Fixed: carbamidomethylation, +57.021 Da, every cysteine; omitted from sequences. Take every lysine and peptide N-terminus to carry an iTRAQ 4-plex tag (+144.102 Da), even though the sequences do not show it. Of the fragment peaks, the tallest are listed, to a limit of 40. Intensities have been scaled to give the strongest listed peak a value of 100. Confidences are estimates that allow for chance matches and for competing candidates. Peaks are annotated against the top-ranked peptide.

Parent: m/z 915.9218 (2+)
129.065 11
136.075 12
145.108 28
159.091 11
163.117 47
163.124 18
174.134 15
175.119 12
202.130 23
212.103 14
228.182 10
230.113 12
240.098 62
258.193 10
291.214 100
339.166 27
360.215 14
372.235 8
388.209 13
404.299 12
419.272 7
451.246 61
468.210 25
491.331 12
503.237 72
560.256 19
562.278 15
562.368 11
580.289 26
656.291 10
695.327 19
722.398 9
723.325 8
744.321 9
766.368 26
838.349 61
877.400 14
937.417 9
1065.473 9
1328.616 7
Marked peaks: 291.214 -> y1 +K, 451.246 -> y2 +C, 580.289 -> y3 +E, 766.368 -> y4 +W, 1328.616 -> y9, 202.130 -> b1 +G, 388.209 -> b2 +W, 503.237 -> b3 +D, 560.256 -> b4 +G, 723.325 -> b5 +Y, 838.349 -> b6 +D, 937.417 -> b7 +V, 1065.473 -> b8 +Q, 562.278 -> y3-H2O, 877.400 -> y5-NH3, 656.291 -> y9-NH3++, 174.134 -> a1, 360.215 -> a2, 695.327 -> a5, 136.075 -> immonium Y, 159.091 -> immonium W, 145.108 -> cleaved tag
Proposed sequence: GWDGYDVQWECK [99%]
Modified residues: only the fixed ones
Calculated monoisotopic mass: 1829.8287 Da
Error: +0.2 ppm
Backbone bonds with an ion: 11 of 11
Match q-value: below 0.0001
Species: Mus musculus
Observed mass: 1829.829 Da
Order not fixed by the main ion series: none

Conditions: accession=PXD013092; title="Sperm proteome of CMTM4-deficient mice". The sample derives from Mus musculus. Recorded for this sample: material: sperm; itraq mix: Cmtm4 knockout and wild type. The protease used was trypsin. Analysis was carried out on Q Exactive.